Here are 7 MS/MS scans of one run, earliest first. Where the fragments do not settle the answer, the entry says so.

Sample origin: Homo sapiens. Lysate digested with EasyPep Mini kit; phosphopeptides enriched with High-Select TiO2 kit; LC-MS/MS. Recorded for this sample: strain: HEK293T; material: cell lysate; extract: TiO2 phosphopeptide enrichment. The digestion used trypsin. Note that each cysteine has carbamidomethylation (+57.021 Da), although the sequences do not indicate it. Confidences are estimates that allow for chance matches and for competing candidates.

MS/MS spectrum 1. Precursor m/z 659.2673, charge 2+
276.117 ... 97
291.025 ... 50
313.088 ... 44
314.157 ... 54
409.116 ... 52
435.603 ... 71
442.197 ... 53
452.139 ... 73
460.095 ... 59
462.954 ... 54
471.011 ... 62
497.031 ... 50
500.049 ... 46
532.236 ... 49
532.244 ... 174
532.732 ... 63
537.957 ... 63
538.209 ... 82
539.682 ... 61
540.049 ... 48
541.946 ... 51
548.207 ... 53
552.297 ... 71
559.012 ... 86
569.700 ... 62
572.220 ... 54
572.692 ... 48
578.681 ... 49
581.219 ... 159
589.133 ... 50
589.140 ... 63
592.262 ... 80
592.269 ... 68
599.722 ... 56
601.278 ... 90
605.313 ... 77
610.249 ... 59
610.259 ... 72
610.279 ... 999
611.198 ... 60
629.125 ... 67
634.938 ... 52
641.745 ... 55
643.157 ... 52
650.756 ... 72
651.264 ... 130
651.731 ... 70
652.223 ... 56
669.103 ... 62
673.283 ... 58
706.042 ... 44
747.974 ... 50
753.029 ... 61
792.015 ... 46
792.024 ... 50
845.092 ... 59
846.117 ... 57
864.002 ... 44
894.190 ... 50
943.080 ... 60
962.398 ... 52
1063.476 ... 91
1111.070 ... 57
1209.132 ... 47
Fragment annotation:
581.219  y10++
1063.476  y10-H3PO4
532.236  y10-H3PO4++
572.220  y10-H2O++
442.197  b5-H2O
673.283  b8-H3PO4
610.279  precursor-H3PO4++
650.756  precursor-NH3++
532.732  y10-H3PO4++ iso1
Top candidate: GVSSESS(+79.97)GDREK, probability 0.25; else GVSSES(+79.97)SGDREK, probability 0.15; else GVSS(+79.97)ESSGDREK, probability 0.10; else GVS(+79.97)SESSGDREK, probability 0.10

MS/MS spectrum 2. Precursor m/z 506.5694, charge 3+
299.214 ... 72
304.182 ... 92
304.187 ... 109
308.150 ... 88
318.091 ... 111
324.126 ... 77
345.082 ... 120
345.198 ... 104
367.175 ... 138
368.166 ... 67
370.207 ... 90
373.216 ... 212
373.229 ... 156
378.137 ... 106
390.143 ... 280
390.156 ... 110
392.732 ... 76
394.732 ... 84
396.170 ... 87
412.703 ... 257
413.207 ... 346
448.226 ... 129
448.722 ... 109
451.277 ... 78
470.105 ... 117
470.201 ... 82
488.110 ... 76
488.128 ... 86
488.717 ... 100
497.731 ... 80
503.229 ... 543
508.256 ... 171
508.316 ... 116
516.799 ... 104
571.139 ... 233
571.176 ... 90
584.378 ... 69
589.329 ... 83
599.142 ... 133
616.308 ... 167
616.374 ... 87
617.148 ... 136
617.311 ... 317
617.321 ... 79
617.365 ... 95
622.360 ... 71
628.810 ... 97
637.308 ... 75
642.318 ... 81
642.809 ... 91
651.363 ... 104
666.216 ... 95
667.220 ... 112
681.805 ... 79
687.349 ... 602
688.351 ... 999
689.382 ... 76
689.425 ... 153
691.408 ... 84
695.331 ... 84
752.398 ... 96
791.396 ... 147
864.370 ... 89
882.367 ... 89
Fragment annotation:
373.216  y3
689.382  y6
345.198  y6++
394.732  y7++
451.277  y8++
637.308  y10++
488.110  b3
617.148  b4
599.142  b4-H2O
Top candidate: EDY(+79.97)ELVSTKPTR, probability 0.90
Elemental formula: C62H101N16O26P
Mass error: +3.5 ppm
Matched intensity: 10%

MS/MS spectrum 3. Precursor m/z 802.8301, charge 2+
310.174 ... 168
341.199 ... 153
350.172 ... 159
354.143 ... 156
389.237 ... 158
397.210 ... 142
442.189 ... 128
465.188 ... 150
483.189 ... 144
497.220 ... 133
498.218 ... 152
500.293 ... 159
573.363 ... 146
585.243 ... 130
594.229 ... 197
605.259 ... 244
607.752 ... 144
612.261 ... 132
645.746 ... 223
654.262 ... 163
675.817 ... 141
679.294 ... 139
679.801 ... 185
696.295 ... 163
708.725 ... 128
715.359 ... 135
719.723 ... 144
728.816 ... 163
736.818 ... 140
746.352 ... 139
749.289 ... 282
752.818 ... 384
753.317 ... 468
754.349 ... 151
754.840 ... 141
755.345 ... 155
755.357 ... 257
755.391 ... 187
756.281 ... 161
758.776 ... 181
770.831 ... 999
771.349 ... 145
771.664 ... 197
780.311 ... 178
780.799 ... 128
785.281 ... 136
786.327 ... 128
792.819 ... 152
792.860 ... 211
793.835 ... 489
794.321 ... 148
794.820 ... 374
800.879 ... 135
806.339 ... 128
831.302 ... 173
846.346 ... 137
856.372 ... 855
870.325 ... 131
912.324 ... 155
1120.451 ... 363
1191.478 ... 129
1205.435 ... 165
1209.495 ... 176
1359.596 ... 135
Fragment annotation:
856.372  y6
497.220  y7++
1209.495  y9
605.259  y9++
483.189  b4
749.289  b6
846.346  b7
1191.478  y9-H2O
465.188  b4-H2O
594.229  b5-H2O
770.831  precursor-CH4SO++
793.835  precursor-H2O++
794.321  precursor-NH3++
354.143  int. SEH
Top candidate: M(+15.99)TFSEHPY(+79.97)NNLR, probability 0.90
Elemental formula: C66H98N19O24PS
Mass error: -2.1 ppm
Matched intensity: 33%

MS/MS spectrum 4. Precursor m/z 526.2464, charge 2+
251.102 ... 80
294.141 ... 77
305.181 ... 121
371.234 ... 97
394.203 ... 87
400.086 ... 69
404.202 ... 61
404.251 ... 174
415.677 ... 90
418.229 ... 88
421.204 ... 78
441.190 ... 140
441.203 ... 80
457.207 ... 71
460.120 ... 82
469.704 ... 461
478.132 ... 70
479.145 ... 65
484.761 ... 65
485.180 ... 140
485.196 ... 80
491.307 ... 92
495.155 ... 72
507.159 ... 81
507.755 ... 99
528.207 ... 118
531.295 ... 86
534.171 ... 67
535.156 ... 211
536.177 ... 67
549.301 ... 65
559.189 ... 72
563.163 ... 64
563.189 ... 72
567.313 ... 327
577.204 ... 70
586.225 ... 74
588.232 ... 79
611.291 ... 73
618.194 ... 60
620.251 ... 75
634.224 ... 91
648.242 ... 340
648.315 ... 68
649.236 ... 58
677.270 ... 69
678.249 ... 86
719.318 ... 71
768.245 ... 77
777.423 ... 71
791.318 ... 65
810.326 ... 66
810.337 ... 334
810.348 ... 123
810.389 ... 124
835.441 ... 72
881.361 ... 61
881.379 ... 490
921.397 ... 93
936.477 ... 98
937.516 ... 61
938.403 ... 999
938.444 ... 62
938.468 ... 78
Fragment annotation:
305.181  y3
404.251  y4
567.313  y5
810.348  y6
881.379  y7
441.190  y7++
938.403  y8
469.704  y8++
485.180  b4
648.242  b5
549.301  y5-H2O
620.251  a5
421.204  int. YVTG
535.156  int. GAY(+79.97)Y
577.204  int. AY(+79.97)YV
Top candidate: LGAY(+79.97)YVTGK, probability 0.99
Elemental formula: C46H71N10O16P
Mass error: -0.4 ppm
Matched intensity: 49%

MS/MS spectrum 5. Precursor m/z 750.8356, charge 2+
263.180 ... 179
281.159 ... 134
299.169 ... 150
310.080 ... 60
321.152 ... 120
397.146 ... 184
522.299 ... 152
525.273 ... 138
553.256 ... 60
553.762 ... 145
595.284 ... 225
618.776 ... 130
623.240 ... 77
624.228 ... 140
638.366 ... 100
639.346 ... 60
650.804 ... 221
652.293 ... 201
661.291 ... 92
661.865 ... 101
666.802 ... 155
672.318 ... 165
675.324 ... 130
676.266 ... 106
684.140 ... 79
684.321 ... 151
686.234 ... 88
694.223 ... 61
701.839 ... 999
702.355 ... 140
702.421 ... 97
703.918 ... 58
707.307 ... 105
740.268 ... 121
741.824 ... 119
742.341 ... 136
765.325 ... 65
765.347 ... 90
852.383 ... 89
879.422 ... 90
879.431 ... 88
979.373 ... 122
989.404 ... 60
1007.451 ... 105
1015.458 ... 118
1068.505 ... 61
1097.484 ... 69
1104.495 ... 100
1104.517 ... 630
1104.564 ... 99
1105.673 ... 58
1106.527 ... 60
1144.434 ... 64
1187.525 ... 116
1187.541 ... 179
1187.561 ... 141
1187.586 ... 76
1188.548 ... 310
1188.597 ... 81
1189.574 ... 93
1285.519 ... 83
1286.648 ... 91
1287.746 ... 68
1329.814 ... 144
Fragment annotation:
522.299  y4
765.325  y5
1007.451  y7
1104.517  y8
1285.519  y9
707.307  y10++
397.146  b3
623.240  b5
321.152  y2-NH3
1187.541  y9-H3PO4
299.169  b3-H3PO4
701.839  precursor-H3PO4++
741.824  precursor-H2O++
Top candidate: SKT(+79.97)PEIY(+79.97)LAYR, probability 0.95
Elemental formula: C62H99N15O24P2
Mass error: +6.9 ppm
Matched intensity: 34%

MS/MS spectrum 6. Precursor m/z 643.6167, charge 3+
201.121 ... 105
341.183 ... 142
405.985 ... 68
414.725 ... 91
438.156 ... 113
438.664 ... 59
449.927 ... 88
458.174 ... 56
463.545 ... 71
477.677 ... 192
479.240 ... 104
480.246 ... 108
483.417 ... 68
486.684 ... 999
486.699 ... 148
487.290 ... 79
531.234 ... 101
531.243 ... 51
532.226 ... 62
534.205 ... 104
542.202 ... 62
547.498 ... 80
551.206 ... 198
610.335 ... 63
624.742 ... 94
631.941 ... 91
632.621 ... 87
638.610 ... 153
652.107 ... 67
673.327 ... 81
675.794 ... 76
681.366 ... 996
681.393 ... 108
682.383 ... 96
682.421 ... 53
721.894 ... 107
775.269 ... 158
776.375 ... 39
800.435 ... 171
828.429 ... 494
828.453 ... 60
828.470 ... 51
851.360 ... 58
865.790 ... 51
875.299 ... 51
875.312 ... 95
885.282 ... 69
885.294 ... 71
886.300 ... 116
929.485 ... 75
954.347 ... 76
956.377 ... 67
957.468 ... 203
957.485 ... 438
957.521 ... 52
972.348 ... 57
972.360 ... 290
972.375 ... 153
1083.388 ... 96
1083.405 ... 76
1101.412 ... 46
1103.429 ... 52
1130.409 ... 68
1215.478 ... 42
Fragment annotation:
531.234  y3
875.312  y5
438.156  y5++
972.360  y6
486.684  y6++
1101.412  y7
551.206  y7++
624.742  y8++
610.335  b6
681.366  b7
341.183  b7++
828.429  b8
414.725  b8++
957.485  b9
479.240  b9++
954.347  y6-H2O
477.677  y6-H2O++
1083.388  y7-H2O
542.202  y7-H2O++
201.121  a2
929.485  a9
Top candidate: DIRPGAAFEPTY(+79.97)IY(+79.97)R, probability 0.90
Elemental formula: C82H123N21O29P2
Mass error: +0.6 ppm
Matched intensity: 57%

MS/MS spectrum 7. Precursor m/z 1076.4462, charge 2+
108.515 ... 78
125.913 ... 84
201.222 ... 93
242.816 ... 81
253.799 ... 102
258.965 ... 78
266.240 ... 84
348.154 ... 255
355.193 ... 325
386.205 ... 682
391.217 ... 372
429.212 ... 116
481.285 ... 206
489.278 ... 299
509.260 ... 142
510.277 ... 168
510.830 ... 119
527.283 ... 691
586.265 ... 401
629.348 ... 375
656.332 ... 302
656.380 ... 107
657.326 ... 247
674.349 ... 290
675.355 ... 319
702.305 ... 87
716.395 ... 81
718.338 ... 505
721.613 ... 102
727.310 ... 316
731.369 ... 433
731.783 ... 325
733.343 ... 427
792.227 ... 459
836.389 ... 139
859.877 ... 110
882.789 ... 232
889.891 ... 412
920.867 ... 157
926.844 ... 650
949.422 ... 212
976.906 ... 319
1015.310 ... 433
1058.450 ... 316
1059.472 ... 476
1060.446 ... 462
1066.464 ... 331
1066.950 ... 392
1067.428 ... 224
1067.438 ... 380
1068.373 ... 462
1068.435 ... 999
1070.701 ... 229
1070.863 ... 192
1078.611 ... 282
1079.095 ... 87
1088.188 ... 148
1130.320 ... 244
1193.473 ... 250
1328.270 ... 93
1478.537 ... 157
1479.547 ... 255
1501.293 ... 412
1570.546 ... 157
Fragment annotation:
489.278  y5
733.343  y7
949.422  y9
1478.537  y13
527.283  b5
674.349  b6
731.369  b7
656.332  b6-H2O
657.326  b6-NH3
1067.438  precursor-H2O++
1479.547  y13 iso1
Top candidate: EALNVFGNDY(+79.97)DTEDGTGVR, probability 0.90
Elemental formula: C87H131N24O38P
Mass error: -0.7 ppm
Matched intensity: 21%